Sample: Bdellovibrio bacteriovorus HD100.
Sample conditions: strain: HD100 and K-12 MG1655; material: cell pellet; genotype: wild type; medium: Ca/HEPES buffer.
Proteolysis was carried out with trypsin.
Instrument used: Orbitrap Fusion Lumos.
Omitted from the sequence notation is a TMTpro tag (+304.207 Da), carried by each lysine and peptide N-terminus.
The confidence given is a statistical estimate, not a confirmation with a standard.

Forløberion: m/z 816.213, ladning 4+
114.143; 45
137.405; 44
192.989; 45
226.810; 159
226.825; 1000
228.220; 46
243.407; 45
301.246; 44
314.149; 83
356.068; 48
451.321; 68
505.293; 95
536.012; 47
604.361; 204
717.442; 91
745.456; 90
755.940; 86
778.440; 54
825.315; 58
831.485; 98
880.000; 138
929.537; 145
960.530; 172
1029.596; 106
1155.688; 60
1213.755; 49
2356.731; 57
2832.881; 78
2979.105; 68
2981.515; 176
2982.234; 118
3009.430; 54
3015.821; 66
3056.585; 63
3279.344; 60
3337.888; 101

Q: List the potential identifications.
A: AEVLNEPFSLVTFDIDHFKK
Match confidence: near certain
Alternative assignments: none

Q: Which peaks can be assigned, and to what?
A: 604.361 [b3] | 960.530 [b6] | 929.537 [y10++] | 880.000 [y9++] | 1029.596 [y12++] | 831.485 [b5] | 505.293 [b2] | 717.442 [b4] | 755.940 [y7++] | 451.321 [y1]

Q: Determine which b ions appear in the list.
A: b2, b3, b4, b5 and b6.

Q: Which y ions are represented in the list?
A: y1, y7, y9, y10 and y12.

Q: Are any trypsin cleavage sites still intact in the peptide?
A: The count is 1, after K19.

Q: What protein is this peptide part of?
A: diguanylate cyclase (Bd0742, Q6MPU8), residues 182 to 201.